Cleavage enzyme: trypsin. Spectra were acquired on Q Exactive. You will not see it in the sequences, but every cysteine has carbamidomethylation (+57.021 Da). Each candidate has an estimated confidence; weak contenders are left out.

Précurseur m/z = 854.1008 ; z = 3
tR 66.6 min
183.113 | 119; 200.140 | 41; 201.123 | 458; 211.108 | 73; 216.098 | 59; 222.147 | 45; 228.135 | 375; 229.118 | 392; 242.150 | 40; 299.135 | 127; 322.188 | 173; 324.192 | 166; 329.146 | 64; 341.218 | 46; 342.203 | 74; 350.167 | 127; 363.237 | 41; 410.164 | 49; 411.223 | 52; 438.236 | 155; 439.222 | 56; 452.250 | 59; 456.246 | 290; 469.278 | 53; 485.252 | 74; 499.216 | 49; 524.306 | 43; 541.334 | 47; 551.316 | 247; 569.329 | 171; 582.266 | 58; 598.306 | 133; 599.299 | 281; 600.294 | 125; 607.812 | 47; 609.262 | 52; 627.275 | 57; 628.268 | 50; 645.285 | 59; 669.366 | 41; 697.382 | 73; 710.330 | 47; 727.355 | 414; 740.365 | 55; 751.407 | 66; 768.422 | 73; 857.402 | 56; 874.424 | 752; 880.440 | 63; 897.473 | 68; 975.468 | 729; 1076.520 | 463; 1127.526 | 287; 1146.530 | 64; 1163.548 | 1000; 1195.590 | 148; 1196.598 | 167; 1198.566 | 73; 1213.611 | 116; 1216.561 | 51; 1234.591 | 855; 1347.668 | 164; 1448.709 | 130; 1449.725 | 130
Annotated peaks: 1163.548 [y9] | 1234.591 [y10] | 874.424 [y6] | 975.468 [y7] | 1076.520 [y8] | 201.123 [a2] | 727.355 [y5] | 229.118 [b2] | 228.135 [int. LN] | 456.246 [b4] | 599.299 [y4] | 551.316 [b5-H2O] | 322.188 [y2] | 569.329 [b5] | 1196.598 [b11-NH3] | 324.192 [b3-H2O] | 1347.668 [y11] | 438.236 [b4-H2O] | 1195.590 [b11-H2O] | 1448.709 [y12] | 1213.611 [b11] | 342.203 [b3] | 485.252 [y3] | 768.422 [b7] | 211.108 [b2-H2O] | 697.382 [b6] | 897.473 [b8] | 751.407 [b7-NH3] | 329.146 [int. QAE] | 1146.530 [y9-NH3] | 880.440 [b8-NH3] | 216.098 [int. SQ] | 857.402 [y6-NH3] | 439.222 [b4-NH3] | 740.365 [y19+++] | 469.278 [int. LNIQ] | 1216.561 [y10-H2O] | 541.334 [a5] | 710.330 [y5-NH3] | 341.218 [int. LNI] | 200.140 [int. LN-CO] | 242.150 [int. IQ]
Putative peptide: EVLNIQAESQTLASTTFQNYFR (confident, 99%)
Formula: C113H174N30O38
Monoisotopic mass: 2559.2605 Da
Explained intensity: 83%
Bond coverage: 18 of 21
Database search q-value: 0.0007
Observed mass: 2559.281 Da
Order not fixed by the main ion series: E1-V2, S9-Q10, F21-R22